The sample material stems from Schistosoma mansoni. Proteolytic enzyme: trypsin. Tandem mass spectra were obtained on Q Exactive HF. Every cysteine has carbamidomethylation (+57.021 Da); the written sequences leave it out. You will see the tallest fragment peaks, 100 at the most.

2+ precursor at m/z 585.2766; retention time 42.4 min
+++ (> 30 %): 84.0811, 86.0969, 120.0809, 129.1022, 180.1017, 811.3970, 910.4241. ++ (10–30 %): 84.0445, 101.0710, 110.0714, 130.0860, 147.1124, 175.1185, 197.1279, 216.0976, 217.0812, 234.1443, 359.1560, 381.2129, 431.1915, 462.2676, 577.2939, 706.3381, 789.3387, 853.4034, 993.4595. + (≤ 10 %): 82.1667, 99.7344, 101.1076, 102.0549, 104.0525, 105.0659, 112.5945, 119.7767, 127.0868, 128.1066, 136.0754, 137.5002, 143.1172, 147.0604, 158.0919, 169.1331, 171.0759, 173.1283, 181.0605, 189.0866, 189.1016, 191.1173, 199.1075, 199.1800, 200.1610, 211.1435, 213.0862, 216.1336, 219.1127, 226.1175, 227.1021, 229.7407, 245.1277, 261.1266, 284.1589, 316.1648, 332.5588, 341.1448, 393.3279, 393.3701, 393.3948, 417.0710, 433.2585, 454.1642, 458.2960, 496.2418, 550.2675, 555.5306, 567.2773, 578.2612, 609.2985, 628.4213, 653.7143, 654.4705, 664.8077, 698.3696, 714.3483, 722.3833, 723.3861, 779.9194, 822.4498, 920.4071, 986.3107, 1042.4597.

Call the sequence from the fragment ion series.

The 2+ precursor ion, m/z 585.2766, has neutral mass 1168.539 Da.

y series, reading in from the C-terminus, initial value water plus a proton (19.018):
y1 147.1124: +128.0946 = K
y2 234.1443: +87.0319 = S
y3 381.2129: +147.0686 = F
y4 496.2418: +115.0289 = D
y5 567.2773: +71.0355 = A
y6 714.3483: +147.0710 = F
y7 811.3970: +97.0487 = P
Whole peptide (MH+) minus the last y ion: 358.15 = an unassigned stretch

b ladder, read from the N-terminal end, beginning with a proton (1.007):
b? 359.1560: +358.1487 = an unassigned stretch
b? 789.3387: +430.1827 = an unassigned stretch
MH+ - H2O - last b ion: 362.20 = an unassigned stretch

These singly charged ions give only part of the sequence: {358.1487}PFADFSK.

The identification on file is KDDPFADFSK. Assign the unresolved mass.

The gap of 358.1487 is KDD, calculated 358.149.
The peptide's calculated mass is 1168.540 Da.

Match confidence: secure
Ions assigned:
84.0811 immonium K-NH3
101.1076 a1
120.0809 immonium F
129.1022 y1-H2O
130.0860 y1-NH3
147.1124 y1
216.1336 a2
226.1175 b2-H2O
227.1021 b2-NH3
234.1443 y2
316.1648 int(PFA)
341.1448 b3-H2O
359.1560 b3
381.2129 y3
431.1915 int(DPFA)
496.2418 y4
567.2773 y5
578.2612 int(PFADF)
714.3483 y6
789.3387 b7
811.3970 y7
Likely also present: LM[Oxidation]GFEDSSLR (2+, m/z 585.78): y1 175.1185, b2 261.1266, y4 462.2676, y5 577.2939, y6 706.3381, y7 853.4034, y8 910.4241